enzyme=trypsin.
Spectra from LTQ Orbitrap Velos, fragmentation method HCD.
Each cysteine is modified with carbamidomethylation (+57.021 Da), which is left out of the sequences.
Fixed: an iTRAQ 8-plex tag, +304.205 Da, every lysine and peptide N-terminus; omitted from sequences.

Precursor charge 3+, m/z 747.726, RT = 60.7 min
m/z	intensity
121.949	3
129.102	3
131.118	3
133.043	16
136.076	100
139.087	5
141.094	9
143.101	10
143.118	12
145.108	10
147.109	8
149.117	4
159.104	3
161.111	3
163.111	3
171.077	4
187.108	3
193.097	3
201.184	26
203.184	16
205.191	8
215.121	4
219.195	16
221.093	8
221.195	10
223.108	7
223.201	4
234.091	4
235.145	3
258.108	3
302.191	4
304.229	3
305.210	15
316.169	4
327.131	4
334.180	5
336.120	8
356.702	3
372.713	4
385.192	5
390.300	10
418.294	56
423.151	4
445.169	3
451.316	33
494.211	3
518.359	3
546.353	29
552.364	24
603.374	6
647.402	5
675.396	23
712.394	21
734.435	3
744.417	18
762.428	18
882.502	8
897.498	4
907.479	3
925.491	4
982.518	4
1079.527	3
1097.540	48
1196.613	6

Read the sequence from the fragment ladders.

The precursor m/z of 747.726 at charge 3+ translates to a neutral mass of 2240.156 Da.

Take water plus a proton (19.018) as the start and read the y series from the C-terminus:
y1 451.316: +432.298 = K(+304.21)
y2 552.364: +101.048 = T
y3 712.394: +160.030 = C(+57.02)
y5 882.502: +170.108 = a gap that may be A + V, or G + L/I (this step gives no order)
How far from the last y ion to MH+? 1358.66 = a gap (residues unknown)

b ions in order from the N-terminus, measured from a proton (1.007):
b1 418.294: +417.287 = L/I with the terminal +304.21
b2 546.353: +128.059 = Q
b3 675.396: +129.043 = E
b4 762.428: +87.032 = S
b5 925.491: +163.063 = Y
b6 982.518: +57.027 = G
b7 1097.540: +115.022 = D
b8 1196.613: +99.073 = V

b 1196.613 plus y 882.502 differs from the neutral mass plus two protons by 163.06 = Y

So far the sequence reads LQESYGDVY[gap 170.108]CTK, with masses in place of the unread parts. Leu and Ile weigh the same, so both are written L.

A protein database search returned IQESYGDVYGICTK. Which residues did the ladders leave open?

170.108 Da is GI, whose residues add up to 170.106.
Whole peptide: calculated 2240.161 Da, measured 2240.156.

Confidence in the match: very high, 99%
Assignments: 133.043: immonium C(cam), 136.076: immonium Y, 193.097: internal YG-CO, 221.093: internal YG, 258.108: internal QE, 305.210: intact tag, 334.180: internal YGI, 336.120: internal YGD, 356.702: y3²⁺, 390.300: a1, 418.294: b1, 423.151: internal SYGD, 451.316: y1, 494.211: internal YGIC, 518.359: a2, 546.353: b2, 552.364: y2, 647.402: a3, 675.396: b3, 712.394: y3, 734.435: a4, 744.417: b4-H2O, 762.428: b4, 882.502: y5, 897.498: a5, 907.479: b5-H2O, 925.491: b5, 982.518: b6, 1079.527: b7-H2O, 1097.540: b7, 1196.613: b8